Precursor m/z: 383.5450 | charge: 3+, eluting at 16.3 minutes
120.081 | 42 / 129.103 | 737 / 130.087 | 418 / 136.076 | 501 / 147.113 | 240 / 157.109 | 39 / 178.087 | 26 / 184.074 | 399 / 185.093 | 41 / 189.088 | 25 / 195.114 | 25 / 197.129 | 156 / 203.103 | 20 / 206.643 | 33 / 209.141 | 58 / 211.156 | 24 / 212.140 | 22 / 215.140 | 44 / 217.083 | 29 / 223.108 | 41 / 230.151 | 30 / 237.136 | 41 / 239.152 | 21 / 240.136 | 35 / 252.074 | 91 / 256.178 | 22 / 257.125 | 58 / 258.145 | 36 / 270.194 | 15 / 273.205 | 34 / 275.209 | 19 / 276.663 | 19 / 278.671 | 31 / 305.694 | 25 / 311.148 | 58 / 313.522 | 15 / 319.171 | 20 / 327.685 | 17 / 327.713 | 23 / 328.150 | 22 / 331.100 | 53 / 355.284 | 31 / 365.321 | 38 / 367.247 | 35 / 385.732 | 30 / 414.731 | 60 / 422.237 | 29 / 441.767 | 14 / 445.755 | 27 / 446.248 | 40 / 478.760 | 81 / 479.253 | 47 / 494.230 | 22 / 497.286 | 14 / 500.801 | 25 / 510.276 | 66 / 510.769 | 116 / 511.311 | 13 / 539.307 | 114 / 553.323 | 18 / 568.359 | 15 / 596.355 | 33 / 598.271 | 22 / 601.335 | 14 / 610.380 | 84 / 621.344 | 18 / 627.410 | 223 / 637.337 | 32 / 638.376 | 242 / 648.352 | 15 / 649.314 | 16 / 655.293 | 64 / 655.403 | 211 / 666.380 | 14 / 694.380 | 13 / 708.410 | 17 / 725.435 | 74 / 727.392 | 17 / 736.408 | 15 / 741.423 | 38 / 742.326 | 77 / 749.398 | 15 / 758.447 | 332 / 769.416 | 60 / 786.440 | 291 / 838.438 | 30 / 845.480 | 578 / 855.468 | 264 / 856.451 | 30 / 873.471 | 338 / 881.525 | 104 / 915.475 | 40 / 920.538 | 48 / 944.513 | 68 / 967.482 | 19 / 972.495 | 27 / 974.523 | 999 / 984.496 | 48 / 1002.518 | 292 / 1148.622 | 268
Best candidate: RVRSGVMSEK
Probability: 0.99
PTMs: none; Formula: C46H85N17O15S; Precursor error: -0.0 ppm; Matched intensity: 61%; Bonds covered: 7 of 9; Source protein: H/ACA ribonucleoprotein complex subunit DKC1 (DKC1, O60832); Residues: 248-257; Order not fixed by the main ion series: R1-V2, S4-G5
Labelled peaks: y1-H2O (129.103), y1-NH3 (130.087), y1 (147.113), b3^2 (206.643), b2-NH3 (239.152), b2 (256.178), y2-H2O (258.145), b5^2 (278.671), y4 (494.230), b5-NH3 (539.307), a6 (627.410), b6-NH3 (638.376), b6 (655.403), a7 (758.447), b7-NH3 (769.416), b7 (786.440), a8 (845.480), b8-H2O (855.468), b8-NH3 (856.451), b8 (873.471), y9-H2O (974.523), b9 (1002.518), prec (1148.622)

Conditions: The sample derives from Homo sapiens. The sample: material: lung tumor tissue; clinical group: non-small cell lung carcinoma; extract: MHC class I immunoprecipitation (W6/32), eluted peptides. Prep note: protease digestion skipped. Acquisition was done on orbitrap.